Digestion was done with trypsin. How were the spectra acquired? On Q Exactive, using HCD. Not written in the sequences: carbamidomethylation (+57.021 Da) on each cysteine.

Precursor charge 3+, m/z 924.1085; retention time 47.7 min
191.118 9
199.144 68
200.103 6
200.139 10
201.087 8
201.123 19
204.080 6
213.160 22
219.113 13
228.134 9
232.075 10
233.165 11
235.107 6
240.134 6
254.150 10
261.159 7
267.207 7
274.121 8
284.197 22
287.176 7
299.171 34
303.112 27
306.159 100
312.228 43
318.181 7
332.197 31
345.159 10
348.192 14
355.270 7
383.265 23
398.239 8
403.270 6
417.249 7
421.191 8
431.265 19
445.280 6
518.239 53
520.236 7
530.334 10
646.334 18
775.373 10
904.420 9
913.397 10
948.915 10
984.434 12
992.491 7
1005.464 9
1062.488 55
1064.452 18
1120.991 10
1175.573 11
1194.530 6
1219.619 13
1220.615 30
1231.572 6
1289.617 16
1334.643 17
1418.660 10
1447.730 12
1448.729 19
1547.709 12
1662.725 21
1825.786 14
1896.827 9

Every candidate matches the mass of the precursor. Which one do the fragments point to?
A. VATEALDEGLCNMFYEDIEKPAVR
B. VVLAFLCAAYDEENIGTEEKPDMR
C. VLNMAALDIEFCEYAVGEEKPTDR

Answer: B (VVLAFLCAAYDEENIGTEEKPDMR). Tally of matched b and y ions: 1 for A, 25 for B and 1 for C.

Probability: 0.99
Assigned peaks:
ion	m/z
int(AF-CO)	191.12
b2	199.14
int(NI-CO)	200.14
int(CA-CO)	204.08
int(VL)	213.16
int(AF)	219.11
int(NI)	228.13
int(CA)	232.08
int(FL-CO)	233.17
int(AY)	235.11
int(FL)	261.16
int(LC)	274.12
int(VLA)	284.20
int(CAA)	303.11
y2	306.16
b3	312.23
int(LAF)	332.20
int(LCA)	345.16
a4	355.27
b4	383.27
y3	421.19
int(VLAF)	431.27
int(LAFL)	445.28
y4	518.24
b5	530.33
y5	646.33
y6	775.37
y7	904.42
y15²⁺	913.40
y16²⁺	948.92
y17²⁺	984.43
y8	1005.46
y9	1062.49
y18²⁺	1064.45
y19²⁺	1120.99
y10	1175.57
y20²⁺	1194.53
y11	1289.62
b12-H2O	1334.64
y12	1418.66
y13	1547.71
y14	1662.73
y15	1825.79
y16	1896.83